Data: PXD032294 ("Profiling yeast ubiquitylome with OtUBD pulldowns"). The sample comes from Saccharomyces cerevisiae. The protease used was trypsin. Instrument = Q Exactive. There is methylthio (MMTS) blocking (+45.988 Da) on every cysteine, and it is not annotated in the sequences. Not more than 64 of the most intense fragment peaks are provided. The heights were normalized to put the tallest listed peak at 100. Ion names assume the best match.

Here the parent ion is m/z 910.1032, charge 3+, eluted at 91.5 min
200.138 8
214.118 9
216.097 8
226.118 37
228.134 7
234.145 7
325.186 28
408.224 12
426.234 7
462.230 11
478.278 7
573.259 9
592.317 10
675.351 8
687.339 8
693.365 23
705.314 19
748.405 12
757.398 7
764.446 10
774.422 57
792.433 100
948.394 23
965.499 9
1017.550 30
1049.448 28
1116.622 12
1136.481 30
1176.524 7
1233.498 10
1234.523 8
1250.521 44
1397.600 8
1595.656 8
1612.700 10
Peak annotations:
* 234.15 = y2
* 462.23 = y4
* 705.31 = y6
* 948.39 = y8
* 1049.45 = y9
* 1136.48 = y10
* 1250.52 = y11
* 1397.60 = y12
* 1612.70 = y14
* 228.13 = b2
* 478.28 = b4
* 592.32 = b5
* 693.37 = b6
* 792.43 = b7
* 1017.55 = b9
* 1116.62 = b10
* 573.26 = y5-NH3
* 1233.50 = y11-NH3
* 1595.66 = y14-NH3
* 675.35 = b6-H2O
* 774.42 = b7-H2O
* 200.14 = a2
* 216.10 = NT internal
* 226.12 = PQ internal
* 325.19 = VPQ internal
* 426.23 = TVPQ internal
Top hit: NILHNTVPQVTNFNSTNEDQNNSK (almost certain, 99%)
PTMs: none
Chemical formula: C113H178N36O43
Mass error: +1.1 ppm
Intensity explained: 87%
Bond coverage: 15 of 23
From protein: Mediator of RNA polymerase II transcription subunit 18 (SRB5, P32585)
Residues: 107-130
Species: Saccharomyces cerevisiae
Neutral mass: 2727.288 Da